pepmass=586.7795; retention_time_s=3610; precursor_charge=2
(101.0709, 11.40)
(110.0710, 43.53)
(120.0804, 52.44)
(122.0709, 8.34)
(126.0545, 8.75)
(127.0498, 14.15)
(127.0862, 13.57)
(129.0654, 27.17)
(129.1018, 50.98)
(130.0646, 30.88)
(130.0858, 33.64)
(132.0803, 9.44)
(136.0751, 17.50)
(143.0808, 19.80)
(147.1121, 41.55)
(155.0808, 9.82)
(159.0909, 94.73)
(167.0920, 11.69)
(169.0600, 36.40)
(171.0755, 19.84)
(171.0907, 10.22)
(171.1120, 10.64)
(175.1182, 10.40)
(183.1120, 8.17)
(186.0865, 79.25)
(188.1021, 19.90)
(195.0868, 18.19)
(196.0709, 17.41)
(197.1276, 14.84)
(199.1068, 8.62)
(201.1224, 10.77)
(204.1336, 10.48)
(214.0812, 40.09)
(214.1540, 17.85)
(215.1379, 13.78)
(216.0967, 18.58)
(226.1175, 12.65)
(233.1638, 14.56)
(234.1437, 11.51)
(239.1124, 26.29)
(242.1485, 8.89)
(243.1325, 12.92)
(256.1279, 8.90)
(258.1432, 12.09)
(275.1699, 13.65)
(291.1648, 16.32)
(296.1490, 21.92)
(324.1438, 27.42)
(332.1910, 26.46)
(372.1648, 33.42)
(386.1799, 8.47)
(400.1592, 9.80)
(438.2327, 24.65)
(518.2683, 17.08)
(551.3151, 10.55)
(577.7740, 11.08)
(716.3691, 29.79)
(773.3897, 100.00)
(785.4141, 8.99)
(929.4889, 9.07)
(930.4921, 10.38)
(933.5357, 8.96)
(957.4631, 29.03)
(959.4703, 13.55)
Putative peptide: NTGDSFIFGSK (prob. 0.90)
Modifications: none | Molecular formula: C52H77N13O18 | Theoretical neutral mass: 1171.5510 Da | Intensity explained: 23% | Cleavages seen: 7 of 10 | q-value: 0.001 | Residues the ladder does not order: N1-T2, G3-D4, S5-F6
Annotated peaks: y1 (147.1121), y2 (234.1437), y3 (291.1648), y4 (438.2327), y5 (551.3151), y7 (785.4141), y9 (957.4631), b2 (216.0967), y1-H2O (129.1018), y1-NH3 (130.0858), a2 (188.1021), precursor-H2O²⁺ (577.7740), Imm-F (120.0804)

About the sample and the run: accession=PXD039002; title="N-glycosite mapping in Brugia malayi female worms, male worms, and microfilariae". Biological source: Brugia malayi. Recorded for this sample: material: microfilariae; time: microfilariae; treatment: PNGase F deglycosylation in 18O water; extract: total tryptic peptides (no enrichment). Protein cleavage by trypsin. Tandem mass spectra were obtained on Q Exactive by means of HCD fragmentation.